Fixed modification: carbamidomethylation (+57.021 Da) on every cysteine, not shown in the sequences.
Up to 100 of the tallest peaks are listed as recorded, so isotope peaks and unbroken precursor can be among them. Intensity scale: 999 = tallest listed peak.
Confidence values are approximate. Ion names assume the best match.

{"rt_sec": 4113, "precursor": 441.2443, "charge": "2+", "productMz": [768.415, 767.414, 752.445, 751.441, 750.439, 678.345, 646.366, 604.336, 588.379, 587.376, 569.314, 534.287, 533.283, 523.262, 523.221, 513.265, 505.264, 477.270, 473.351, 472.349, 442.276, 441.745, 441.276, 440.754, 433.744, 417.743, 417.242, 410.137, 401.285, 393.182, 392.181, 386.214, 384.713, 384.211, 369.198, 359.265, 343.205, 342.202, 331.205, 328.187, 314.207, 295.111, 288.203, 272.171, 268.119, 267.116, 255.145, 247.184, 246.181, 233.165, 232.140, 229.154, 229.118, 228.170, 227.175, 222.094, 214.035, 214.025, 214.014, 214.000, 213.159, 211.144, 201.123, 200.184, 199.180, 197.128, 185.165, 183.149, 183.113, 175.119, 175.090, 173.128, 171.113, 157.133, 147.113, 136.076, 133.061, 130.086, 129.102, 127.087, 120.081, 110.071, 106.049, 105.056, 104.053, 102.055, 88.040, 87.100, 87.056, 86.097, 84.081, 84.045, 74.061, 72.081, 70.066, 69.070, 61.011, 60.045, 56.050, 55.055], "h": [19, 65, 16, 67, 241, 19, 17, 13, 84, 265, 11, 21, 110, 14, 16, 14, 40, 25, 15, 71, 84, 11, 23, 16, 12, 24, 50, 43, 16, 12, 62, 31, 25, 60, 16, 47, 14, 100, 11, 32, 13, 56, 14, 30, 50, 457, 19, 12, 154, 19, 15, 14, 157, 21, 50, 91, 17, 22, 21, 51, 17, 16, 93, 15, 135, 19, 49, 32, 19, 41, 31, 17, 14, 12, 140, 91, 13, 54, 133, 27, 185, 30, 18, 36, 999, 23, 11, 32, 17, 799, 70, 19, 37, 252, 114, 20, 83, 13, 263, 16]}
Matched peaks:
| m/z | ion |
|---|---|
| 72.08 | immonium V |
| 84.08 | immonium K-NH3 |
| 86.10 | immonium L/I |
| 87.10 | immonium L/I iso1 |
| 88.04 | immonium D |
| 104.05 | immonium M |
| 105.06 | immonium M iso1 |
| 129.10 | y1-H2O |
| 130.09 | y1-NH3 |
| 136.08 | immonium Y |
| 147.11 | y1 |
| 185.17 | int. IV-CO |
| 199.18 | int. LI-CO |
| 200.18 | int. LI-CO iso1 |
| 201.12 | int. DL-CO |
| 213.16 | int. IV |
| 227.18 | int. LI |
| 228.17 | y2-H2O |
| 229.12 | int. DL |
| 229.15 | y2-NH3 |
| 246.18 | y2 |
| 247.18 | y2 iso1 |
| 267.12 | a2 |
| 268.12 | a2 iso1 |
| 295.11 | b2 |
| 342.20 | int. DLI |
| 343.21 | int. DLI iso1 |
| 359.27 | y3 |
| 392.18 | int. YDL |
| 393.18 | int. YDL iso1 |
| 410.14 | b3 |
| 472.35 | y4 |
| 473.35 | y4 iso1 |
| 505.26 | int. YDLI |
| 523.22 | b4 |
| 587.38 | y5 |
| 588.38 | y5 iso1 |
| 750.44 | y6 |
| 751.44 | y6 iso1 |
| 752.45 | y6 iso2 |
Best hit: MYDLIVK (prob. 0.99)
Modifications: none; Precursor mass error: +1.4 ppm; Bond coverage: 6 of 6; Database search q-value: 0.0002; Neutral mass: 880.474 Da

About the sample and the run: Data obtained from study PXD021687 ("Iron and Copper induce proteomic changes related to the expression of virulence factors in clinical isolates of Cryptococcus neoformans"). Material from Cryptococcus neoformans VNI was analysed. Sample conditions: strain: clinical isolate 2807 (VNI); material: cytoplasmic protein extract of yeast cells; medium: minimal medium. enzyme=trypsin. Instrument | Q Exactive HF.